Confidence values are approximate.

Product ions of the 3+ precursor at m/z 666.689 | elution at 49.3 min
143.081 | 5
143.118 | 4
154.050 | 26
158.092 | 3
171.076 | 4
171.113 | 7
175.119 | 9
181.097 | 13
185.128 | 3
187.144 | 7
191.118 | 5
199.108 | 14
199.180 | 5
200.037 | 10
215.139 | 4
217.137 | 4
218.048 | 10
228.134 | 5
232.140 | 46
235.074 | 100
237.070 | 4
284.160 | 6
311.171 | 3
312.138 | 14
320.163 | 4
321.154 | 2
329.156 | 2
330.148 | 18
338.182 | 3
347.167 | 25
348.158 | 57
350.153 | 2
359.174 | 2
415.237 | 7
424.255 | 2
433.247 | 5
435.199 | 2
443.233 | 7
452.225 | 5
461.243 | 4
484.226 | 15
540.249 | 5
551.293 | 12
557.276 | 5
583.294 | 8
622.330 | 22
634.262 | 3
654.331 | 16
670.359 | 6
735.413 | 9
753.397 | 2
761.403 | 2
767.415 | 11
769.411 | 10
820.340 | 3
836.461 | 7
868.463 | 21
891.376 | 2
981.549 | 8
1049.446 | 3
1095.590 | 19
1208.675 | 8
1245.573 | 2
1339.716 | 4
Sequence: SM(+15.99)IIPTMINLTIAVHN(+0.98)GR
Est. probability: 99%
Monoisotopic mass: 1997.0438 Da | Bond coverage: 15 of 17 | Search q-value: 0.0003 | Species: Aliivibrio salmonicida | Neutral mass: 1997.045 Da
Annotation: b2 at 235.074; b3 at 348.158; y2 at 232.140; y3 at 347.167; y8 at 868.463; y10 at 1095.590; b3-18 at 330.148; y6 at 654.331; y4 at 484.226; int PT at 199.108; int PT-18 at 181.097; y7 at 767.415; y14^2 at 769.411; y1 at 175.119; y5 at 583.294; y9 at 981.549; y11 at 1208.675; b4-18 at 443.233; int AV at 171.113; int LT-28 at 187.144; b3-64 at 284.160; y12^2 at 670.359; int IN at 228.134; a4 at 433.247; int PTMIN at 557.276; a3 at 320.163; b2-64 at 171.076; int LT at 215.139; b4 at 461.243; y12 at 1339.716; int AV-28 at 143.118; y1-17 at 158.092; int IA at 185.128; int MIN at 359.174; y3-18 at 329.156

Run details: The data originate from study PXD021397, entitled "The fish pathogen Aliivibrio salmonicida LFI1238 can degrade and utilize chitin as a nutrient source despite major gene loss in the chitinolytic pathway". The sample originates from Aliivibrio salmonicida LFI1238. The sample: strain: LFI1238; medium: minimal medium with 1% beta-chitin as sole carbon source; time: mid-exponential phase. Peptides were generated by digestion with trypsin. Mass spectrometer: Q Exactive. Fragmentation method: HCD.